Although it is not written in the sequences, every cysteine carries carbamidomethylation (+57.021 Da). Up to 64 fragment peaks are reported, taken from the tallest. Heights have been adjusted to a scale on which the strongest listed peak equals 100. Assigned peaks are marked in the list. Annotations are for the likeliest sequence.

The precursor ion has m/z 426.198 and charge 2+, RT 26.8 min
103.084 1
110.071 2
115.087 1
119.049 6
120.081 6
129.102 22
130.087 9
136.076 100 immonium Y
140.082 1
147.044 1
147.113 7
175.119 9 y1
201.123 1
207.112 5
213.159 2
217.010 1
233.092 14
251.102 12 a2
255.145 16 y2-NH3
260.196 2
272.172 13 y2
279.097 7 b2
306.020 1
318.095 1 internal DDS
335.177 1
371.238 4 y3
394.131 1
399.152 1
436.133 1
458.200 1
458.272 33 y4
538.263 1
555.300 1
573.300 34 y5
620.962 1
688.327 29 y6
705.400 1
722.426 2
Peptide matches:
* YDDSVPR	high, 99%
Modifications: none; Calculated monoisotopic mass: 850.3821 Da; Share of listed intensity explained: 73%; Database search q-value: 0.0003; Stretches of unproven order: none

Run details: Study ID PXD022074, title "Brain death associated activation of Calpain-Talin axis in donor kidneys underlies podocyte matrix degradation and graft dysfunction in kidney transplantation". The sample was taken from Homo sapiens. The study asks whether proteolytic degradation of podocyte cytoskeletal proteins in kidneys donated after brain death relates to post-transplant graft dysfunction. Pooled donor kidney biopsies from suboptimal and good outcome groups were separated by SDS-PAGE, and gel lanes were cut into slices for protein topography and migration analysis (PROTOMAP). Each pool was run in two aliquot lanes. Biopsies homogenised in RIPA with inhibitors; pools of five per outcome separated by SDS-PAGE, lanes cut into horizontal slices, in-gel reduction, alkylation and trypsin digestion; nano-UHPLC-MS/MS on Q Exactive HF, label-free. The sample: run type: fraction series; material: kidney cortex biopsy, pooled; fraction: gel slice 18. Digestion protease: trypsin. The measurements were made on Q Exactive HF.